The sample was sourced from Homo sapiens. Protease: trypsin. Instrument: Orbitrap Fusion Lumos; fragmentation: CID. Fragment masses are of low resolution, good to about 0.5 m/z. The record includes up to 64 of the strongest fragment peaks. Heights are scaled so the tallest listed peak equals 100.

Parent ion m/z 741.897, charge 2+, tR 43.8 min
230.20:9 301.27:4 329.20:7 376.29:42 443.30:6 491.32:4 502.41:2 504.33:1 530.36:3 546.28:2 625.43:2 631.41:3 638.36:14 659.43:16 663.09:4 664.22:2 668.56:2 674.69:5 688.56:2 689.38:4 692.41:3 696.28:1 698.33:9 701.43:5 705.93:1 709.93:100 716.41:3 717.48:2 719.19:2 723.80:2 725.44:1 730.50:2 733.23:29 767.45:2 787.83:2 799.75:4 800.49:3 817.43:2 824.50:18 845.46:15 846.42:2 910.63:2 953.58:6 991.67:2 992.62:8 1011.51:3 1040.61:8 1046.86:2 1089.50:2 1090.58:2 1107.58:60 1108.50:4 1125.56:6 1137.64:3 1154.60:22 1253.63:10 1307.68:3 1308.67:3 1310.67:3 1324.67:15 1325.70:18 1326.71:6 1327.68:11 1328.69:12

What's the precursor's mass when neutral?
The expression (m/z − 1.00728) × 2 evaluates to 1481.779 Da.

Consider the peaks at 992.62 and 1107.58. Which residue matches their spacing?
The step is 114.96; aspartate (D) has residue mass 115.03 and matches it.

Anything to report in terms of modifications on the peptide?
Yes, it bears a TMT 6/10/11-plex tag on the N-terminus and a TMT 6/10/11-plex tag on K9.

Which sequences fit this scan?
[TMT6plex]-VNSEGEFDK[TMT6plex] (99%)

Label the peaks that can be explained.
301.27 [a1] | 329.20 [b1] | 376.29 [y1] | 443.30 [b2] | 491.32 [y2] | 502.41 [a3] | 530.36 [b3] | 631.41 [a4] | 638.36 [y3] | 659.43 [b4] | 698.33 [b5-H2O] | 716.41 [b5] | 717.48 [b5 13C] | 733.23 [parent-H2O 2+] | 817.43 [a6] | 824.50 [y5] | 845.46 [b6] | 846.42 [b6 13C] | 953.58 [y6] | 992.62 [b7] | 1040.61 [y7] | 1090.58 [b8-NH3] | 1107.58 [b8] | 1108.50 [b8 13C] | 1137.64 [y8-NH3] | 1154.60 [y8]

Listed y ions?
y1, y2, y3, y5, y6, y7 and y8.

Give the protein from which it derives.
Ubiquitin carboxyl-terminal hydrolase 33 (USP33, Q8TEY7), residues 375 to 383.